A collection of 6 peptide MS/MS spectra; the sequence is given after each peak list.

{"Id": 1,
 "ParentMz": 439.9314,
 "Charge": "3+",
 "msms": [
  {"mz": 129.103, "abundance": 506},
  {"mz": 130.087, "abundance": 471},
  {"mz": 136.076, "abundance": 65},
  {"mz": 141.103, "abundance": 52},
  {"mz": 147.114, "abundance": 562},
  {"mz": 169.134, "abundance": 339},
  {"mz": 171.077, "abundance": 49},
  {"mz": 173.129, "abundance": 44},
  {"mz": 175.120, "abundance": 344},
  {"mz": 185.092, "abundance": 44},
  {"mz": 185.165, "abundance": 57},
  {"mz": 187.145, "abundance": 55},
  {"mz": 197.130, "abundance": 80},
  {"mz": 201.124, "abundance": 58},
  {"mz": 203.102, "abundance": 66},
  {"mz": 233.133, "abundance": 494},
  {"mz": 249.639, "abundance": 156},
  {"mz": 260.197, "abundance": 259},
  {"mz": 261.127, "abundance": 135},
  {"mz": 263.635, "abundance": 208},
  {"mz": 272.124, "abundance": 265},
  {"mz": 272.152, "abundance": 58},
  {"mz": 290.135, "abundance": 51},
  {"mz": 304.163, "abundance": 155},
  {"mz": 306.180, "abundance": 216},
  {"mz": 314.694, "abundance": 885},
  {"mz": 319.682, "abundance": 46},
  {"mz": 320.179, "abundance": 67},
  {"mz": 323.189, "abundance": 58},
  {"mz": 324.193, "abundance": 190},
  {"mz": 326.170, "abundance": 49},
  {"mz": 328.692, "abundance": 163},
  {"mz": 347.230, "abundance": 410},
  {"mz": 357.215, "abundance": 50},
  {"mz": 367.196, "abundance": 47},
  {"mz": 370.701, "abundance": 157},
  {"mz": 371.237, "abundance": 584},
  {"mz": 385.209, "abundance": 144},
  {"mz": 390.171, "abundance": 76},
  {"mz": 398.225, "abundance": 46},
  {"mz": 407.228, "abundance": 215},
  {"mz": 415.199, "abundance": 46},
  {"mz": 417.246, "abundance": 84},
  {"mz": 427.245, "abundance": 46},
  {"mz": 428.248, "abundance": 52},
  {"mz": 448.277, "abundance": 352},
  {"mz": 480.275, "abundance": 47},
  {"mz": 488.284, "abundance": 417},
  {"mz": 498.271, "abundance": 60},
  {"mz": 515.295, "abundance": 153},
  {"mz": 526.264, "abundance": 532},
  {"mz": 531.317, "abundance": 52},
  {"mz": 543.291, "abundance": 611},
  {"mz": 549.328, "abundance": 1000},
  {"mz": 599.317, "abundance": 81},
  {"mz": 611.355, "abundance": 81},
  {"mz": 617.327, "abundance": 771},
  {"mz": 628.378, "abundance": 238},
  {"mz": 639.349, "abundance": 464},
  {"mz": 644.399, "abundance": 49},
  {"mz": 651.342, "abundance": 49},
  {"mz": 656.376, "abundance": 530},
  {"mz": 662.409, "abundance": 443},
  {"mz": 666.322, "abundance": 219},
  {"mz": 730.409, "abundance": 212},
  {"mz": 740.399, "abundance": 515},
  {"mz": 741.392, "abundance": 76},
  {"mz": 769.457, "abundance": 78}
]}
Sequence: KREEILTTSLK (0.99)
Precursor mass error: +4.6 ppm
Annotation: [(147.114, "y1"), (260.197, "y2"), (347.230, "y3"), (448.277, "y4"), (549.328, "y5"), (662.409, "y6"), (543.291, "b4"), (272.152, "b4²⁺"), (656.376, "b5"), (328.692, "b5²⁺"), (769.457, "b6"), (129.103, "y1-H2O"), (130.087, "y1-NH3"), (531.317, "y5-H2O"), (644.399, "y6-H2O"), (323.189, "y6-NH3²⁺"), (526.264, "b4-NH3"), (263.635, "b4-NH3²⁺"), (639.349, "b5-NH3"), (319.682, "b5-H2O²⁺"), (320.179, "b5-NH3²⁺"), (427.245, "b7-NH3²⁺"), (515.295, "a4"), (628.378, "a5"), (173.129, "internal SL-CO"), (185.092, "internal TT-H2O"), (201.124, "internal SL"), (203.102, "internal TT"), (272.124, "internal TTS-H2O"), (290.135, "internal TTS")]

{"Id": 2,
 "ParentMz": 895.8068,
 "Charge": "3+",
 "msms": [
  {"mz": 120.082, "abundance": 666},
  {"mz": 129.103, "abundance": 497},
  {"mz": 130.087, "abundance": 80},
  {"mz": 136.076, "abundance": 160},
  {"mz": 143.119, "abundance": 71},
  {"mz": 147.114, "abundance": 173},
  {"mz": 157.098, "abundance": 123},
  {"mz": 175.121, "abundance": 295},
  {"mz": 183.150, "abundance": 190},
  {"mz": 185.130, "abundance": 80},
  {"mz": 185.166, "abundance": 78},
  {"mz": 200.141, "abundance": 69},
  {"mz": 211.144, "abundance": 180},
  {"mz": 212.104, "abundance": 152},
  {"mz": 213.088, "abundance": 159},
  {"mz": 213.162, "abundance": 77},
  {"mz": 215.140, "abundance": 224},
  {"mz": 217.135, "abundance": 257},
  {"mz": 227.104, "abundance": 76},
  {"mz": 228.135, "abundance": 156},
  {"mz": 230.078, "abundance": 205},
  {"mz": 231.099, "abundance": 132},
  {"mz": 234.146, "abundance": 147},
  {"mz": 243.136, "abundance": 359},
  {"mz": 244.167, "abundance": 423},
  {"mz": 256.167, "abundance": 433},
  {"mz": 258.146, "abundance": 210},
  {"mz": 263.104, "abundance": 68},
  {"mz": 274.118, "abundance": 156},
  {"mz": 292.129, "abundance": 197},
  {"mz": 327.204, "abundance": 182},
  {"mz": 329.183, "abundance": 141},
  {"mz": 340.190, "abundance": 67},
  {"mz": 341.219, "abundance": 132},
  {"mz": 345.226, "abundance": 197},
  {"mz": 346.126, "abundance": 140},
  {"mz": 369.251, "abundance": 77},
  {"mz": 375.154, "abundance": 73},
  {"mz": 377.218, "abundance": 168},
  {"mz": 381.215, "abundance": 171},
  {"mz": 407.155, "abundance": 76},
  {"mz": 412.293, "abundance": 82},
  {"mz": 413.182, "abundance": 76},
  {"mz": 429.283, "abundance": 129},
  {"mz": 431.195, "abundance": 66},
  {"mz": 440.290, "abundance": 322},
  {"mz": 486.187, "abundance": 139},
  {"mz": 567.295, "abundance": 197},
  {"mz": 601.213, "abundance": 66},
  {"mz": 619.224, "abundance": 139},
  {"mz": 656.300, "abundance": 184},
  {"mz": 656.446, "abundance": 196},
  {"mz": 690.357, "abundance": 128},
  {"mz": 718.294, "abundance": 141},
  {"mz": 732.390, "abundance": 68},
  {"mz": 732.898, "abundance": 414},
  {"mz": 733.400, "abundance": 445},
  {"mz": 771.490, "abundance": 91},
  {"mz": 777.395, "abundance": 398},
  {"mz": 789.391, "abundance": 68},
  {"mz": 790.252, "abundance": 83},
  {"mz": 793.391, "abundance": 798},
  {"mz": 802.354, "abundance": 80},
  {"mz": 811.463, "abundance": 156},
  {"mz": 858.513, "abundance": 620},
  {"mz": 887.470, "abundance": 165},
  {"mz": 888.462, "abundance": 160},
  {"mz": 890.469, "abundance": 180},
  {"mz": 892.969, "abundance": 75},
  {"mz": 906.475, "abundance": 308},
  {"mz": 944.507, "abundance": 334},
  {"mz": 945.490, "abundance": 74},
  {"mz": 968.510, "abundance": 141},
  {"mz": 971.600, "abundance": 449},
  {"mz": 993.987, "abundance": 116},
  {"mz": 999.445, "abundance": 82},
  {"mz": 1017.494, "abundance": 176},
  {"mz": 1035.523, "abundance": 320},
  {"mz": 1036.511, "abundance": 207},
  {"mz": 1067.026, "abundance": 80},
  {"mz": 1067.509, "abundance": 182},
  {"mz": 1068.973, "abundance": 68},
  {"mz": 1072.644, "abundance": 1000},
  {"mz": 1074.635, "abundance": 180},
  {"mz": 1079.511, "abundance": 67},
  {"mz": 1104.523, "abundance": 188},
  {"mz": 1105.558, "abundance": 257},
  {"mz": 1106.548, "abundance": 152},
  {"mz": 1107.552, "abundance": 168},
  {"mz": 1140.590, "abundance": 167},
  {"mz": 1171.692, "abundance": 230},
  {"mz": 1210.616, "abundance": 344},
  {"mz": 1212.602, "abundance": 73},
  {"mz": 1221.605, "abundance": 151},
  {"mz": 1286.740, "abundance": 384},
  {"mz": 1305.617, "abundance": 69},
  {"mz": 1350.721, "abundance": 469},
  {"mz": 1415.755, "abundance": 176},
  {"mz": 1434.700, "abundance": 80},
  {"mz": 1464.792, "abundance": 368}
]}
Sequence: GVVIAIFDSGFDPSAAGLHVTSDGKPK (0.90)
Precursor mass error: +6.5 ppm
Annotation: [(147.114, "y1"), (244.167, "y2"), (429.283, "y4"), (732.390, "y7"), (968.510, "y9"), (1464.792, "y15"), (732.898, "y15²⁺"), (1067.026, "y21²⁺"), (157.098, "b2"), (256.167, "b3"), (369.251, "b4"), (440.290, "b5"), (1221.605, "b12"), (130.087, "y1-NH3"), (1350.721, "y14-NH3"), (1212.602, "b25-H2O²⁺"), (129.103, "a2"), (412.293, "a5"), (274.118, "internal SGF-H2O"), (292.129, "internal SGF"), (407.155, "internal FDSG"), (120.082, "Imm-F"), (733.400, "y15²⁺ M+1")]

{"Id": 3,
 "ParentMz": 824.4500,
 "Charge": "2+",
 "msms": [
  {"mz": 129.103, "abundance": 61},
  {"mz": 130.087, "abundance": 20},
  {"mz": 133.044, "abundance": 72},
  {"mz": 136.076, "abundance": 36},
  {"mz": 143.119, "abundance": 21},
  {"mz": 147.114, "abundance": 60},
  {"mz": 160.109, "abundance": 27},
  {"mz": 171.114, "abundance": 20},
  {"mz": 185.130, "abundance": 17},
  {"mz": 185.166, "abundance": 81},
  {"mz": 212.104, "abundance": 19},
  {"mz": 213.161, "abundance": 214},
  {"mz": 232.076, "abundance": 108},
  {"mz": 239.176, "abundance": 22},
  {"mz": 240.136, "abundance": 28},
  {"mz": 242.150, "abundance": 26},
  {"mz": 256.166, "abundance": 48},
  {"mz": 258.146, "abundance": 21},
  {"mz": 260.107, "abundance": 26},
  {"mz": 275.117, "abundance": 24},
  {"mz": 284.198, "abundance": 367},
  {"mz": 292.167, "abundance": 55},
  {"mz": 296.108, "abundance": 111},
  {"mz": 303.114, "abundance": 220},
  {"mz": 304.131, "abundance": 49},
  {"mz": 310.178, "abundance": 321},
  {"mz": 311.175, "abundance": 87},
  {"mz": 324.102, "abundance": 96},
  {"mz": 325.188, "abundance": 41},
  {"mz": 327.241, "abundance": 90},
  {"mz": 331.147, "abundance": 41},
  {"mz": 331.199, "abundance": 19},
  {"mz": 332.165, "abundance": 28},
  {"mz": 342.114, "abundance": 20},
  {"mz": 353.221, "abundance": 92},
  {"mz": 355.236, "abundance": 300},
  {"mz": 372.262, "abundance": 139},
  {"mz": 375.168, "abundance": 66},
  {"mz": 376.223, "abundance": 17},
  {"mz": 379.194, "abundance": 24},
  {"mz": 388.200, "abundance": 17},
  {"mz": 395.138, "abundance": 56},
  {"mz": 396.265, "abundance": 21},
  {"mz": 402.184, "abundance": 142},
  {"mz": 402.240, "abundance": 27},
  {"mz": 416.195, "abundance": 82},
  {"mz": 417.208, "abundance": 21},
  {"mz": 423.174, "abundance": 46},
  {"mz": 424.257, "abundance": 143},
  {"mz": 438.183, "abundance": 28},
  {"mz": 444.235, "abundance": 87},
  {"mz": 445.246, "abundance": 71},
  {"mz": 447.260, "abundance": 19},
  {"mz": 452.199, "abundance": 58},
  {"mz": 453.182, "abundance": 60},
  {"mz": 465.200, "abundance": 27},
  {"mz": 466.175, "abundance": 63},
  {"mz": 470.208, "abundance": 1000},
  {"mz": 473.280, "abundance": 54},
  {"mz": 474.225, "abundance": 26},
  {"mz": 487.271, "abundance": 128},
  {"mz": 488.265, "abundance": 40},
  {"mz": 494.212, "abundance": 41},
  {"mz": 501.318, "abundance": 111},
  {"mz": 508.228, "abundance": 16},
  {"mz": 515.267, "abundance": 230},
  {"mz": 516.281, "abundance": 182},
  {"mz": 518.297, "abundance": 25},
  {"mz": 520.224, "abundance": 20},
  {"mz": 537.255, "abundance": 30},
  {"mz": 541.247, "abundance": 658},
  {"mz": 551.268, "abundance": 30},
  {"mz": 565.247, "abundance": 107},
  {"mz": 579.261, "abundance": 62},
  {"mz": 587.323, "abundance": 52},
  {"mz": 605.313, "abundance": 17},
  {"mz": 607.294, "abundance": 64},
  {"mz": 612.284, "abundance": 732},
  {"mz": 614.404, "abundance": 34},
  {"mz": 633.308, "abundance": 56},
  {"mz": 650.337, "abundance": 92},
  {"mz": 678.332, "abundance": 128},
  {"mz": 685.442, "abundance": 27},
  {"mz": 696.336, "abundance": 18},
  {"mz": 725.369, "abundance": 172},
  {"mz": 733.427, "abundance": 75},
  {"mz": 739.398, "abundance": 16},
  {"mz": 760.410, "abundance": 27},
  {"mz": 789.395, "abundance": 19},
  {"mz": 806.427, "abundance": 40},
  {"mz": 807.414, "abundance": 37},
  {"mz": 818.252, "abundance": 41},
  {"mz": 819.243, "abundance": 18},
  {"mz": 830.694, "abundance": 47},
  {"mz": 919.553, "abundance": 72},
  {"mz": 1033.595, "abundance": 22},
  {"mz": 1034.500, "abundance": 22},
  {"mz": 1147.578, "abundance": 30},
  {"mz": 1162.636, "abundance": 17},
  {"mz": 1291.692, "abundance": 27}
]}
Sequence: AVSVEENPHAIPTRK (0.90)
Precursor mass error: +6.9 ppm
Annotation: [(147.114, "y1"), (501.318, "y4"), (614.404, "y5"), (685.442, "y6"), (919.553, "y8"), (1033.595, "y9"), (1162.636, "y10"), (1291.692, "y11"), (739.398, "y13²⁺"), (171.114, "b2"), (258.146, "b3"), (1034.500, "b10"), (1147.578, "b11"), (129.103, "y1-H2O"), (130.087, "y1-NH3"), (240.136, "b3-H2O"), (143.119, "a2")]

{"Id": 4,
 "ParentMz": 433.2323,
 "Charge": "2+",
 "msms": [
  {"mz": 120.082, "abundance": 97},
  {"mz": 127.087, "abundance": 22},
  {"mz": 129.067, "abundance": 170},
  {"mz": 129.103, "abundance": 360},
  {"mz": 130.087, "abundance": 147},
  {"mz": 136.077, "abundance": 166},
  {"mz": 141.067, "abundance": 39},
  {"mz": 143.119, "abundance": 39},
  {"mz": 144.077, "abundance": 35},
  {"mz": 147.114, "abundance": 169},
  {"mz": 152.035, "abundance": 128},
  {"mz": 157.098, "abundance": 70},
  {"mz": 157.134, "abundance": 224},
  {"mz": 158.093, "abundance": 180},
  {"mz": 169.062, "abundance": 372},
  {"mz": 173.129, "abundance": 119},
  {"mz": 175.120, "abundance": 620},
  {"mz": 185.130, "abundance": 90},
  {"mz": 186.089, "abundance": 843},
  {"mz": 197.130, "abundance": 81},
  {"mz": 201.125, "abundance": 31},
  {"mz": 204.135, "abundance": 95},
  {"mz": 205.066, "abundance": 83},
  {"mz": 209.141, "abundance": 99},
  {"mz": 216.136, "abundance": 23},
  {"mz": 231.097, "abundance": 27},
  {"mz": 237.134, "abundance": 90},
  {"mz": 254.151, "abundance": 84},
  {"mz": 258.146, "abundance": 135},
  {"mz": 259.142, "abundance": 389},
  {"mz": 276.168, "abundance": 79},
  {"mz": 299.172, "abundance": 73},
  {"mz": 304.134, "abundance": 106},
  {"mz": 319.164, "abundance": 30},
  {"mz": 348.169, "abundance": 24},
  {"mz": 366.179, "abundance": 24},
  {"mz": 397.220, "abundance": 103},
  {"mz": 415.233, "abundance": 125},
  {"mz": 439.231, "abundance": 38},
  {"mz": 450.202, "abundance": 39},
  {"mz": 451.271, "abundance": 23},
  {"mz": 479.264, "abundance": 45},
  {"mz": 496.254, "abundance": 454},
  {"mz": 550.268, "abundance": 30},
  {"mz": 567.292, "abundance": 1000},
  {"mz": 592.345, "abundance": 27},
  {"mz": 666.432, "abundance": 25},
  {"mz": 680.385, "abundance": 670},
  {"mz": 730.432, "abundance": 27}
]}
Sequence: GQIAGYTR (0.99)
Precursor mass error: +5.4 ppm
Annotation: [(175.120, "y1"), (276.168, "y2"), (439.231, "y3"), (496.254, "y4"), (567.292, "y5"), (680.385, "y6"), (186.089, "b2"), (299.172, "b3"), (259.142, "y2-NH3"), (550.268, "y5-NH3"), (169.062, "b2-NH3"), (158.093, "a2"), (129.067, "internal AG"), (157.134, "internal IA-CO"), (185.130, "internal IA"), (136.077, "Imm-Y")]

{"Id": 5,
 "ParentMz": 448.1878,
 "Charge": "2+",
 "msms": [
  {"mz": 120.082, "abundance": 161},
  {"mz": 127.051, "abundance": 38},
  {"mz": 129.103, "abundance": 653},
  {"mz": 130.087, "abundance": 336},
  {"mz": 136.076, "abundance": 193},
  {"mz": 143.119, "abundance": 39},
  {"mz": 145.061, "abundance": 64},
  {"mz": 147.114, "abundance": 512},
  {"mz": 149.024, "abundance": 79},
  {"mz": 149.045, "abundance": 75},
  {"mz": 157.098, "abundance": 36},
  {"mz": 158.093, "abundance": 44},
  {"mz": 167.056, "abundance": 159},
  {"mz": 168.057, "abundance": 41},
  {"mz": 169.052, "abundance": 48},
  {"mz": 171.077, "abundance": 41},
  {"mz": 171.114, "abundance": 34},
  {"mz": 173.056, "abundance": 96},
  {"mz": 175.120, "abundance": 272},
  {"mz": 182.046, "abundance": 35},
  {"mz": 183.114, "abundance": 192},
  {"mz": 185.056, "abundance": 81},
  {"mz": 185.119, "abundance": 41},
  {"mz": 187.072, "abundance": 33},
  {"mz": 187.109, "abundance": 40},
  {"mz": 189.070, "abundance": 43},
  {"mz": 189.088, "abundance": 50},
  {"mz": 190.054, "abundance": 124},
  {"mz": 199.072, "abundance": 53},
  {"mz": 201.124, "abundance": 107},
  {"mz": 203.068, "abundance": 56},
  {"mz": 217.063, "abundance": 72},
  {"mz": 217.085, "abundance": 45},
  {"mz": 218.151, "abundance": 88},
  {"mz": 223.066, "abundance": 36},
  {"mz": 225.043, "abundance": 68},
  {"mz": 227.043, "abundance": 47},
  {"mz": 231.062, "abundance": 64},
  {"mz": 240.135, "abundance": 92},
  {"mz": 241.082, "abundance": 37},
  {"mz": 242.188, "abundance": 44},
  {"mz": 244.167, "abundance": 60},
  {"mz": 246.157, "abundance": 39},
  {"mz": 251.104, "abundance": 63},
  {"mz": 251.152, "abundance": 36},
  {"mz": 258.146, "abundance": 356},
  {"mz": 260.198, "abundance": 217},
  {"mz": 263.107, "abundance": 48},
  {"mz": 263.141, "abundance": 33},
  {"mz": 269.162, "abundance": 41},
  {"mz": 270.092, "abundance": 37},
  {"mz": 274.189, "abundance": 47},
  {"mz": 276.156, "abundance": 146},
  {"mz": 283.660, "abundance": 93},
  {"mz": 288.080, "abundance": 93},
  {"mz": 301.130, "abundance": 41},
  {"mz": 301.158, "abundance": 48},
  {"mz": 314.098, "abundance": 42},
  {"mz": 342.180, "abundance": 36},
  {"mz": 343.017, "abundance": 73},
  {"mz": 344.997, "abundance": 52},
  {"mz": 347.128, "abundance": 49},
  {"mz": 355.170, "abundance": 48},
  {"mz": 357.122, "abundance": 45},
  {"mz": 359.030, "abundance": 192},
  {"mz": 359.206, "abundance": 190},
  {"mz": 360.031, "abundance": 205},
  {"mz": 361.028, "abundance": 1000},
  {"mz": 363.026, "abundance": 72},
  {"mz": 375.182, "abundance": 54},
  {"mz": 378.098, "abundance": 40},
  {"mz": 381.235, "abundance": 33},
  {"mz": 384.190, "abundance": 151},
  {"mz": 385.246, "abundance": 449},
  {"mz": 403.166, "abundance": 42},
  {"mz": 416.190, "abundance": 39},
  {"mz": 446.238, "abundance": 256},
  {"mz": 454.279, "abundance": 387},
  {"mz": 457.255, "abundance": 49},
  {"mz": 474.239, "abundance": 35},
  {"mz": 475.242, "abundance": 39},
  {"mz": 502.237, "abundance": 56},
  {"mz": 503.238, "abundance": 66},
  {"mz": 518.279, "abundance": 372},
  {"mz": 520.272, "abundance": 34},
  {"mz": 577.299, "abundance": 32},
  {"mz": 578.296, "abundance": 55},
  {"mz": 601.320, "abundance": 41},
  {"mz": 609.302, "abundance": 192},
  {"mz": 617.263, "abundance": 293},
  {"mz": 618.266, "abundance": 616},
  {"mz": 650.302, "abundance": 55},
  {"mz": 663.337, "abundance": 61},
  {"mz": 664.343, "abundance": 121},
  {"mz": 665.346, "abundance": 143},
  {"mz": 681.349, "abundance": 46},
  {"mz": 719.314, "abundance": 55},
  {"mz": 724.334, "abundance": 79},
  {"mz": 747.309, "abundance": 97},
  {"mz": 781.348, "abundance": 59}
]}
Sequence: DDM[+15.9949]PM[+15.9949]VR (0.90)
Precursor mass error: +3.9 ppm
Annotation: [(175.120, "y1"), (274.189, "y2"), (518.279, "y4"), (231.062, "b2"), (378.098, "b3"), (158.093, "y1-NH3"), (454.279, "y4-CH4SO"), (601.320, "y5-CH4SO"), (314.098, "b3-CH4SO"), (203.068, "a2"), (416.190, "p-CH4SO²⁺")]

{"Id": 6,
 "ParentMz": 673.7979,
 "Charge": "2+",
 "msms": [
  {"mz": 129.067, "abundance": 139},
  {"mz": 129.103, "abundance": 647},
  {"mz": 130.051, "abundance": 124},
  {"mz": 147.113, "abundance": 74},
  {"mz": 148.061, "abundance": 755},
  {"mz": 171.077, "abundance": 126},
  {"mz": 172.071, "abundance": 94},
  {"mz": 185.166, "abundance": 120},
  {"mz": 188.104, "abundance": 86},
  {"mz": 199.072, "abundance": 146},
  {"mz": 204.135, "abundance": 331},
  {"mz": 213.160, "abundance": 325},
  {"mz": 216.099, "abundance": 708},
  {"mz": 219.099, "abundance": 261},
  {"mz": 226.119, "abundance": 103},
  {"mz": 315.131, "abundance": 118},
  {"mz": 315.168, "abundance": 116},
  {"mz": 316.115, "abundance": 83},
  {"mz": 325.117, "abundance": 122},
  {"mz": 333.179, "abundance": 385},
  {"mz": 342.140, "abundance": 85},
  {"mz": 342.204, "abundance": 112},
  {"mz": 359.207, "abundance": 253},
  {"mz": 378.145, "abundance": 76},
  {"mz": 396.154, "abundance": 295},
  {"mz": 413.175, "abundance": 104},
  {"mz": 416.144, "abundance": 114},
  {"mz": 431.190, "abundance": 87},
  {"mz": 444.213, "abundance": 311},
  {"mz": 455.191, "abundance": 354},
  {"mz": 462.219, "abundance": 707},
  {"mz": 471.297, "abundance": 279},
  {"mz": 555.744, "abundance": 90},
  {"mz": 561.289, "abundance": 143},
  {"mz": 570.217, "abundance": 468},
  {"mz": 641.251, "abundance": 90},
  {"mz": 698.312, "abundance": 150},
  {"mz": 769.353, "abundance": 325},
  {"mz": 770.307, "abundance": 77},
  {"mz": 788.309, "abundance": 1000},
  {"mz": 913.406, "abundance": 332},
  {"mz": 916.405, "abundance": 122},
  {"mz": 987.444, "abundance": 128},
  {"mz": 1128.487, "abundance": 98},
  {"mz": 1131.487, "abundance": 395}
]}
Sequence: TNGSAKPGAGGDDAE (0.90)
Precursor mass error: +4.9 ppm
Annotation: [(148.061, "y1"), (219.099, "y2"), (788.309, "y9"), (916.405, "y10"), (987.444, "y11"), (1131.487, "y13"), (216.099, "b2"), (431.190, "b5"), (1128.487, "b13"), (130.051, "y1-H2O"), (316.115, "y3-H2O"), (199.072, "b2-NH3"), (342.140, "b4-H2O"), (413.175, "b5-H2O"), (555.744, "b13-H2O²⁺"), (188.104, "a2"), (226.119, "internal PGA"), (455.191, "internal PGAGGD")]

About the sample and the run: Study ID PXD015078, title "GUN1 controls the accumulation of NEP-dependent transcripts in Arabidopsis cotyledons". The sample was prepared from Arabidopsis thaliana. The peptides result from digestion with trypsin. Spectra from Q Exactive.